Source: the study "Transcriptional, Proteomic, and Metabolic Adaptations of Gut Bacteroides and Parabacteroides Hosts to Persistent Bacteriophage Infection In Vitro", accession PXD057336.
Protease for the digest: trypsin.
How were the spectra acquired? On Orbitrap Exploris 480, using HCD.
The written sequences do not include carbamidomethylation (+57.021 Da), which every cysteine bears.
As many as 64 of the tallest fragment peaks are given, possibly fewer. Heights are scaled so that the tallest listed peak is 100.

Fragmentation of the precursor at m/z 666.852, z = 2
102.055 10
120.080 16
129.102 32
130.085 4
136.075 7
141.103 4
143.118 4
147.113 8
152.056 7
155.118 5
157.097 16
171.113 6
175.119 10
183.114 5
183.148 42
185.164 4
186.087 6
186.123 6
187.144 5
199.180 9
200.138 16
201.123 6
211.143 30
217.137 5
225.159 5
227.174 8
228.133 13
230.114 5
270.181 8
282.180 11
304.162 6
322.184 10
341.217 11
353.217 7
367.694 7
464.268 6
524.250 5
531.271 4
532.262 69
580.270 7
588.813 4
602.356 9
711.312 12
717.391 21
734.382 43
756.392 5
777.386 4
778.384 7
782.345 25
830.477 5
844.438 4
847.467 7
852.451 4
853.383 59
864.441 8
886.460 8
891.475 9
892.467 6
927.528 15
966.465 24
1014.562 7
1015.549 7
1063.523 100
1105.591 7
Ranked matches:
1. GVIPLAAMFEER [99%]
Modified residues: none
Formula: C60H97N15O17S
Monoisotopic mass: 1331.6908 Da
Matched intensity: 58%
Fragment matches: 175.119 is y1, 304.162 is y2, 580.270 is y4, 711.312 is y5, 782.345 is y6, 853.383 is y7, 966.465 is y8, 1063.523 is y9, 532.262 is y9++, 588.813 is y10++, 157.097 is b2, 270.181 is b3, 129.102 is a2, 183.148 is internal IP-CO, 211.143 is internal IP, 282.180 is internal PLA, 353.217 is internal PLAA, 102.055 is imm E, 120.080 is imm F